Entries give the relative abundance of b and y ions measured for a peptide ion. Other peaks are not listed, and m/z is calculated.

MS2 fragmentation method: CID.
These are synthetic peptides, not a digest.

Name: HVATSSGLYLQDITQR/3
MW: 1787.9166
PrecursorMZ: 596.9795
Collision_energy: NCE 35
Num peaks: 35
175.119 3 y_1
237.135 2 b_2
303.178 15 y_2
308.172 2 b_3
377.198 9 b_8^2
380.701 11 y_6^2
404.225 71 y_3
409.219 2 b_4
437.243 28 y_7^2
458.730 51 b_9^2
496.251 2 b_5
515.272 100 b_10^2
517.309 18 y_4
518.775 22 y_8^2
575.317 6 y_9^2
579.301 43 b_11^2
583.283 4 b_6
632.336 55 y_5
636.815 20 b_12^2
640.305 13 b_7
647.344 1 y_11^2
690.859 1 y_12^2
693.357 94 b_13^2
741.383 2 y_13^2
743.880 27 b_14^2
753.389 49 b_8
760.395 71 y_6
776.902 4 y_14^2
807.910 21 b_15^2
873.479 25 y_7
916.452 48 b_9
1029.536 10 b_10
1036.542 6 y_8
1157.595 1 b_11
1272.622 3 b_12

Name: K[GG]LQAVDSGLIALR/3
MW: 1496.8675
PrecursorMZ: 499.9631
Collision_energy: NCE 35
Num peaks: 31
175.119 5 y_1
236.666 9 y_4^2
288.203 26 y_2
293.208 6 y_5^2
321.719 3 y_6^2
327.700 11 b_5^2
356.229 6 b_2
359.240 78 y_3
365.235 9 y_7^2
385.214 8 b_6^2
422.748 5 y_8^2
428.730 13 b_7^2
457.241 14 b_8^2
472.324 100 y_4
484.288 8 b_3
513.783 58 b_9^2
555.325 9 b_4
570.325 44 b_10^2
571.830 5 y_11^2
585.408 16 y_5
605.843 27 b_11^2
628.372 4 y_12^2
642.430 15 y_6
654.393 15 b_5
662.385 20 b_12^2
729.462 5 y_7
769.420 6 b_6
844.489 9 y_8
856.452 3 b_7
913.474 7 b_8
1026.558 5 b_9

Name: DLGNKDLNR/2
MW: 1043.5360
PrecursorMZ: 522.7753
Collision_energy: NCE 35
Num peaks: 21
175.119 3 y_1
229.118 6 b_2
286.140 3 b_3
289.162 2 y_2
322.156 2 b_6^2
323.188 3 y_5^2
378.698 4 b_7^2
380.209 8 y_6^2
400.183 9 b_4
402.246 25 y_3
408.720 52 y_7^2
435.719 5 b_8^2
465.262 100 y_8^2
517.273 23 y_4
528.278 3 b_5
643.305 15 b_6
645.368 28 y_5
756.389 1 b_7
759.411 4 y_6
816.432 16 y_7
870.432 2 b_8

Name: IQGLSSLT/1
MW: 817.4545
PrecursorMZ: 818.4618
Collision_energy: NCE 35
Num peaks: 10
242.150 2 b_2
299.171 7 b_3
407.214 2 y_4
412.255 12 b_4
499.287 11 b_5
520.298 2 y_5
577.319 15 y_6
586.320 21 b_6
699.404 100 b_7
705.378 3 y_7

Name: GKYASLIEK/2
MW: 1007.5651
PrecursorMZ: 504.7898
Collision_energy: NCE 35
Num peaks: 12
186.124 18 b_2
276.155 3 y_2
349.187 11 b_3
389.239 3 y_3
420.224 7 b_4
476.279 3 y_8^2
589.356 14 y_5
620.340 2 b_6
660.393 36 y_6
733.424 5 b_7
823.456 100 y_7
862.467 6 b_8